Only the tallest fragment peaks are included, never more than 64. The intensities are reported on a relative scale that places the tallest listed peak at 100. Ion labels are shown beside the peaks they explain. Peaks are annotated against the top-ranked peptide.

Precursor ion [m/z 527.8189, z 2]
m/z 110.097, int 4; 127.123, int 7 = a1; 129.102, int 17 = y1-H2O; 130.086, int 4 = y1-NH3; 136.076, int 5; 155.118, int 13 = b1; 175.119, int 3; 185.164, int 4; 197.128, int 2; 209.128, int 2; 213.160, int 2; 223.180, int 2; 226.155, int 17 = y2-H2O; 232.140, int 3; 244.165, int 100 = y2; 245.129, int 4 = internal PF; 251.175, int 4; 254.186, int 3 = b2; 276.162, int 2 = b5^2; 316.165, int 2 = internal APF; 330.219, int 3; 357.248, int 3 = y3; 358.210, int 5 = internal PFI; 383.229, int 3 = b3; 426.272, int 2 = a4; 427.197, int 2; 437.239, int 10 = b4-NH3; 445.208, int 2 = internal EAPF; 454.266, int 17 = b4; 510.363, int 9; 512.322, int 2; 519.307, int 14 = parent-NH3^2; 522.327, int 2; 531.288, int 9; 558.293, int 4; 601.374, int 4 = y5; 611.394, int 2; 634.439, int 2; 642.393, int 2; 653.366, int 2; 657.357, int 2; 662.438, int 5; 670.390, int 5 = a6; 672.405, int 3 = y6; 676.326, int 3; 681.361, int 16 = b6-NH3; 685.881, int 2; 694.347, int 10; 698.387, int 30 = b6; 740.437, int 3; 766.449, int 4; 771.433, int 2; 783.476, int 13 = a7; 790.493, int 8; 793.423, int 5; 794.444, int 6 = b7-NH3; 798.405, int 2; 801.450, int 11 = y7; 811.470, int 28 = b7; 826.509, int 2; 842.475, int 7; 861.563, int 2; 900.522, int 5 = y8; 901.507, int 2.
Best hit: [Delta:H(2)C(2)]-KVEAPFIPK, 90%
Calculated mass: 1053.6223 Da | Precursor error: +0.9 ppm | Bond coverage: 7 of 8 | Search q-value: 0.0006 | Measured neutral mass: 1053.623 Da | Order not shown by the fragments: P8-K9

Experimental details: Sample species: Mus musculus. Digestion: trypsin. Precursors were fragmented using HCD; instrument: Orbitrap Fusion Lumos.